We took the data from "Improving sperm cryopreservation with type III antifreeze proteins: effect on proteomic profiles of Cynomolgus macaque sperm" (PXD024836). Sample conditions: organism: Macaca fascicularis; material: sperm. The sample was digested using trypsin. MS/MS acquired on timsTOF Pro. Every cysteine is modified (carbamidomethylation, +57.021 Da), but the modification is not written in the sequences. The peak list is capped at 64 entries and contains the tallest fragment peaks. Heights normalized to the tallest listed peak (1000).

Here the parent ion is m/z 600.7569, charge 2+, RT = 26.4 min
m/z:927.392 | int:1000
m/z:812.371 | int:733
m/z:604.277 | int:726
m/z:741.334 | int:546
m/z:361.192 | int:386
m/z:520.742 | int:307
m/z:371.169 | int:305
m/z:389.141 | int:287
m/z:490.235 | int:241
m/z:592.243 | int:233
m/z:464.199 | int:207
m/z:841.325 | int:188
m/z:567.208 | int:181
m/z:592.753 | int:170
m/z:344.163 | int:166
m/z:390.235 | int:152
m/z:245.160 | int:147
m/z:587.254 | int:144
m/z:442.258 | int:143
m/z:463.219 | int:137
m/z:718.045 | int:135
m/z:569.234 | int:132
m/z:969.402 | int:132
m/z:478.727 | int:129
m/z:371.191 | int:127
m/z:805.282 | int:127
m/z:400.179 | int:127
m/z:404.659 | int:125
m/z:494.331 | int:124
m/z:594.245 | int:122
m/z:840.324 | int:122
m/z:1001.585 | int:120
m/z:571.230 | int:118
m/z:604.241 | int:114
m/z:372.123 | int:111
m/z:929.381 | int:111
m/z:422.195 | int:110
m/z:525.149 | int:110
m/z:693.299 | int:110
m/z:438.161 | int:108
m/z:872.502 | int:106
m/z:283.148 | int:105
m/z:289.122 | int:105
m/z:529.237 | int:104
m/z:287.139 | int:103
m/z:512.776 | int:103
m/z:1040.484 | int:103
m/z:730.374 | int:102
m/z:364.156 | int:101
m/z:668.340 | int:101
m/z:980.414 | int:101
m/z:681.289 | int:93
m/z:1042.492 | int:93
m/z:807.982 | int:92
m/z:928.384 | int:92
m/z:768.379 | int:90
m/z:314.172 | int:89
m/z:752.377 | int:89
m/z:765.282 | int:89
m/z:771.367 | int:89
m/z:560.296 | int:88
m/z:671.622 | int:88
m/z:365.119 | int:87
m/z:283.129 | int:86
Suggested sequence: CLDAHNEWR
How sure: near certain, 99%
Other contenders: none
Formula: C50H73N17O16S; Precursor mass error: -12.4 ppm; Observed mass: 1199.499 Da
Marked peaks: 361.192 y(2); 490.235 y(3); 604.277 y(4); 741.334 y(5); 371.169 y(5) 2+; 812.371 y(6); 927.392 y(7); 464.199 y(7) 2+; 1040.484 y(8); 520.742 y(8) 2+; 389.141 b(3); 840.324 b(7); 344.163 y(2)-NH3; 587.254 y(4)-NH3; 592.243 precursor-NH3 2+